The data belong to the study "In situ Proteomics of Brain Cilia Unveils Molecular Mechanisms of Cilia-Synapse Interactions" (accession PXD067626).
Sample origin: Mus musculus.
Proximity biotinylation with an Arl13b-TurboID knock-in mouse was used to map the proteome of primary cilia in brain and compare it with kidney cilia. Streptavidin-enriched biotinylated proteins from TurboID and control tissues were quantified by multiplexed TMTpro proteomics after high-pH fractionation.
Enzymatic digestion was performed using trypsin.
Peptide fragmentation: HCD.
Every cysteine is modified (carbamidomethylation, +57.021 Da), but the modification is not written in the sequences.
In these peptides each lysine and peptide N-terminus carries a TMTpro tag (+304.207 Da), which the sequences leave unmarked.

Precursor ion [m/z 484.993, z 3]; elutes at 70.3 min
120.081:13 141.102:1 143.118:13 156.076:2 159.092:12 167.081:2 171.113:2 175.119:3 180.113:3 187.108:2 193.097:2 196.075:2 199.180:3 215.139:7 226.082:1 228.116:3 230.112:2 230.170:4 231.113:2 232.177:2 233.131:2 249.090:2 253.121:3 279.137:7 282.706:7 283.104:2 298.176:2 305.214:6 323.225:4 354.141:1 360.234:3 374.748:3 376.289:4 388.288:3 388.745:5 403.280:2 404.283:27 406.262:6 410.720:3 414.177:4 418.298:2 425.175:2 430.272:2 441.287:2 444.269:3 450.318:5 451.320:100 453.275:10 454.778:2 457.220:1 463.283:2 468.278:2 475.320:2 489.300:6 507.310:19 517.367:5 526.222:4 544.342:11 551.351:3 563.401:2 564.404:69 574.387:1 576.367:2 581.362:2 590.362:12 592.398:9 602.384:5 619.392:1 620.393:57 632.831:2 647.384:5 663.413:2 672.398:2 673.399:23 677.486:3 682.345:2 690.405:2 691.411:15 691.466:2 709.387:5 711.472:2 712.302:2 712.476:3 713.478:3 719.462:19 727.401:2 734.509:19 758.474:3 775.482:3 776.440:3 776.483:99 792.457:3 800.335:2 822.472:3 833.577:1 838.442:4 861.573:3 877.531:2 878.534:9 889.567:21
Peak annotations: 451.32 y(1) | 564.40 y(2) | 282.71 y(2)++ | 677.49 y(3) | 734.51 y(4) | 833.58 y(5) | 406.26 b(1) | 507.31 b(2) | 620.39 b(3) | 719.46 b(4) | 776.48 b(5) | 889.57 b(6) | 489.30 b(2)-H2O | 602.38 b(3)-H2O | 758.47 b(5)-H2O | 592.40 a(3) | 691.47 a(4) | 861.57 a(6) | 143.12 GI-CO internal | 171.11 GI internal | 215.14 TL internal | 305.21 intact tag
Candidates, best first:
* TTLVGIIK (99%)
Modified residues: only the fixed ones
Chemical formula: C55[13C]14H123N11[15N]4O17
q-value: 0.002
Protein: WASH complex subunit 5 (Washc5, Q8C2E7)
Protein positions: 692-699
Protein's organism: Mus musculus
Neutral mass: 1451.957 Da